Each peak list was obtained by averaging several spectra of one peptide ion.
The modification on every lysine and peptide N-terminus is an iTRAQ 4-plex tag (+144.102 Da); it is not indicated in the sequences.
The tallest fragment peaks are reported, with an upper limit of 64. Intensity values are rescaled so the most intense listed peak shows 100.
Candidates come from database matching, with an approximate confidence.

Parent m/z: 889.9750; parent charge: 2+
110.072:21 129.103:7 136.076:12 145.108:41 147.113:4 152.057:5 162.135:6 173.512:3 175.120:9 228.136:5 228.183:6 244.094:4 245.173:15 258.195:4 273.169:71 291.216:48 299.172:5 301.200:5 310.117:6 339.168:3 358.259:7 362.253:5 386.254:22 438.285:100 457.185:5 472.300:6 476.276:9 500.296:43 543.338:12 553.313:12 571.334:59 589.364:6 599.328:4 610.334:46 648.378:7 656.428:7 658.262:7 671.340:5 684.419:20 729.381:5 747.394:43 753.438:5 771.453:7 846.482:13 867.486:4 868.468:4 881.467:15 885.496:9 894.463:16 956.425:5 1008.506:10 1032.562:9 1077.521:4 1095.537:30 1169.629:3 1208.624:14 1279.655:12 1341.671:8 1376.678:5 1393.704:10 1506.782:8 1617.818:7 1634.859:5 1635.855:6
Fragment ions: 291.216 y1, 438.285 y2, 553.313 y3, 610.334 y4, 747.394 y5, 894.463 y6, 1008.506 y7, 1095.537 y8, 1208.624 y9, 1279.655 y10, 1393.704 y11, 1506.782 y12, 273.169 b1, 386.254 b2, 500.296 b3, 571.334 b4, 684.419 b5, 771.453 b6, 885.496 b7, 1032.562 b8, 1169.629 b9, 1341.671 b11, 671.340 b11++, 729.381 y5-H2O, 1077.521 y8-H2O, 1376.678 y11-NH3, 753.438 b6-H2O, 867.486 b7-H2O, 868.468 b7-NH3, 245.173 a1, 358.259 a2, 472.300 a3, 543.338 a4, 656.428 a5, 881.467 precursor-NH3++, 228.136 internal-IN, 299.172 internal-INA, 310.117 internal-HGD, 457.185 internal-FHGD, 110.072 imm(H), 145.108 cleaved tag
Top hit: QINALSNFHGDFK
Probability correct: 0.99
PTMs: only the fixed ones; Elemental formula: C75[13C]6H123N21[15N]2O22; Intensity explained: 85%; Cleavages seen: 12 of 12; Order not shown by the fragments: none

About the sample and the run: Species sampled: Plasmodium falciparum. Spectra were acquired by HCD fragmentation.